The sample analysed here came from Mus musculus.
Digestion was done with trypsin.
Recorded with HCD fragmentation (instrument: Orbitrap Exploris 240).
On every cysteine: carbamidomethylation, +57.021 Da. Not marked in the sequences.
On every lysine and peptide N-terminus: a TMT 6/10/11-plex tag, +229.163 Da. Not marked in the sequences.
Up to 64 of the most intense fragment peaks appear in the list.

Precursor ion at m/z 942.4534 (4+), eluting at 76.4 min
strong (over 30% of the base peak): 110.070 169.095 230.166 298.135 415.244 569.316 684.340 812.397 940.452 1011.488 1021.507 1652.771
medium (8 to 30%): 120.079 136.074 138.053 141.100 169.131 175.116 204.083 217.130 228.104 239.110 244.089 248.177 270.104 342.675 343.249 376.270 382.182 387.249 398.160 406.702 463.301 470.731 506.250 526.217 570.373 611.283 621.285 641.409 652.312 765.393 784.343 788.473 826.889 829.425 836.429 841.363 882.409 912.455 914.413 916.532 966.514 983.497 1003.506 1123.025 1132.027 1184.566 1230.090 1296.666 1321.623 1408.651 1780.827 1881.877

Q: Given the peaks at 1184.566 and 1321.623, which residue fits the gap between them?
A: Here the gap is 137.057, a match for histidine (H) with its residue mass of 137.059.

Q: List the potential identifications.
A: GQPGDQQAPAEPVPFHTQPFSHYGQALCVAFR, almost certain, 99%

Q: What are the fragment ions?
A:
- 175.116: y1
- 652.312: y5
- 765.393: y6
- 836.429: y7
- 1021.507: y9
- 1184.566: y10
- 1321.623: y11
- 1408.651: y12
- 1652.771: y14
- 826.889: y14^2+
- 1780.827: y15
- 1881.877: y16
- 1132.027: y19^2+
- 1230.090: y21^2+
- 415.244: b2
- 569.316: b4
- 684.340: b5
- 812.397: b6
- 940.452: b7
- 1011.488: b8
- 882.409: y15-NH3^2+
- 1123.025: y19-H2O^2+
- 387.249: a2
- 912.455: a7
- 983.497: a8
- 141.100: internal-AP-CO
- 169.095: internal-AP
- 239.110: internal-HT
- 244.089: internal-DQ
- 270.104: internal-PGD
- 298.135: internal-PAE
- 382.182: internal-PFH
- 398.160: internal-QPGD
- 526.217: internal-PGDQQ
- 611.283: internal-PFHTQ
- 110.070: imm H
- 120.079: imm F
- 136.074: imm Y
- 230.166: whole tag

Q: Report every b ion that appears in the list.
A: b2, b4, b5, b6, b7 and b8.